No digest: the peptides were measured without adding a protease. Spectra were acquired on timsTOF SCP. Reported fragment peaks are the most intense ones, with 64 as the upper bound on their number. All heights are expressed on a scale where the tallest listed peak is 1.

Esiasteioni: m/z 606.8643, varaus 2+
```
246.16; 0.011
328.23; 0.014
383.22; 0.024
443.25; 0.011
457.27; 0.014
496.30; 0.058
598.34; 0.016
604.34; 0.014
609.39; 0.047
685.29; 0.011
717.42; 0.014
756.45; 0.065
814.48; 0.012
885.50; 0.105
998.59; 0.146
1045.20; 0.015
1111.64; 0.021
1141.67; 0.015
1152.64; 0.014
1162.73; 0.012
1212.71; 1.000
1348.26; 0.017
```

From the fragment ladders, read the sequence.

The neutral mass calculated from the precursor m/z 606.8643 and charge 2+ is 1211.714 Da.

y series, read from the C-terminus, starting from water plus a proton (19.018):
y2 246.16: +227.14 = a gap that could be A + R, or L/I + N, or Q + V
y3 383.22: +137.06 = H
y4 496.30: +113.08 = L/I
y5 609.39: +113.09 = L/I
y6 756.45: +147.06 = F
y7 885.50: +129.05 = E
y8 998.59: +113.09 = L/I
Final y -> MH+: 214.13 = a gap that could be L/I + T

Starting from a proton (1.007), the b series reads from the N-terminus:
b? 328.23: +327.22 = an unread stretch
b? 457.27: +129.04 = E
b? 604.34: +147.07 = F
b? 717.42: +113.08 = L/I

Result: [214.13]LEFLLH[227.14], incomplete where a mass is shown. L stands for leucine or isoleucine, which have the same mass.

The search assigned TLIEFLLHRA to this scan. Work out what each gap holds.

- TL: calculated 214.132, observed 214.13
- RA: calculated 227.138, observed 227.14
Total: 1211.703 Da calculated, 1211.714 Da from the precursor.

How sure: 99%
Identified fragments:
246.16	y2
328.23	b3
383.22	y3
443.25	y7²⁺
457.27	b4
496.30	y4
598.34	p-NH3²⁺
604.34	b5
609.39	y5
717.42	b6
756.45	y6
885.50	y7
998.59	y8
1212.71	p